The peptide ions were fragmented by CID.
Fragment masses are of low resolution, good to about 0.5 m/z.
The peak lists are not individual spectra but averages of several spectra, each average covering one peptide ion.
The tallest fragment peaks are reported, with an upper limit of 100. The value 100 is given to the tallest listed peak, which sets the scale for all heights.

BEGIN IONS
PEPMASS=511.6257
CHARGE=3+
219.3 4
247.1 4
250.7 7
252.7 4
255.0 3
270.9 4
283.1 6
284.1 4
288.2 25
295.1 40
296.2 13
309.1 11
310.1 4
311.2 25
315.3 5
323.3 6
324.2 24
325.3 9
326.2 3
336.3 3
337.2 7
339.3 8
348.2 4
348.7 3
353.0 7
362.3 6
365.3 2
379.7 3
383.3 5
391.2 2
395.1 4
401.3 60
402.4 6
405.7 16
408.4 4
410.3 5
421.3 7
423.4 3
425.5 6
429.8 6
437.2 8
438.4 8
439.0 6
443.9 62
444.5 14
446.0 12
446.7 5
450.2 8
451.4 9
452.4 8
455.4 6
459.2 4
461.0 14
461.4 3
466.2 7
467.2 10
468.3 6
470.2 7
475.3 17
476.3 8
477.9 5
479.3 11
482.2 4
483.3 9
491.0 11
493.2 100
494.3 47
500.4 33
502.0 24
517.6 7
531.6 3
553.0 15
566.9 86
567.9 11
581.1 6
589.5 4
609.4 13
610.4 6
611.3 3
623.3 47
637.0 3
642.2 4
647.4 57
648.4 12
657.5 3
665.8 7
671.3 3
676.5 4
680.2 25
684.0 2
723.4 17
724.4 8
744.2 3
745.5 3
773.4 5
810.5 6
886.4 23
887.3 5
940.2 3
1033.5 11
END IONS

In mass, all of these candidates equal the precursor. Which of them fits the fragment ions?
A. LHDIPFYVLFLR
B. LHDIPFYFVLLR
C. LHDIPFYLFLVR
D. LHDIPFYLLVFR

Candidate B: LHDIPFYFVLLR.

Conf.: 99%
Peak labels: y2 at 288.2, y3 at 401.3, y4 at 500.4, y5 at 647.4, y5++ at 324.2, y6 at 810.5, y6++ at 405.7, b6 at 723.4, b7 at 886.4, b7++ at 443.9, b8 at 1033.5, b9++ at 566.9, b10++ at 623.3, b11++ at 680.2, y3-H2O at 383.3, y4-NH3 at 483.3, b3-H2O at 348.2, b4 or y7++ at 479.3, y3 M+1 at 402.4, y5 M+1 at 648.4, b6 M+1 at 724.4, b7 M+1 at 887.3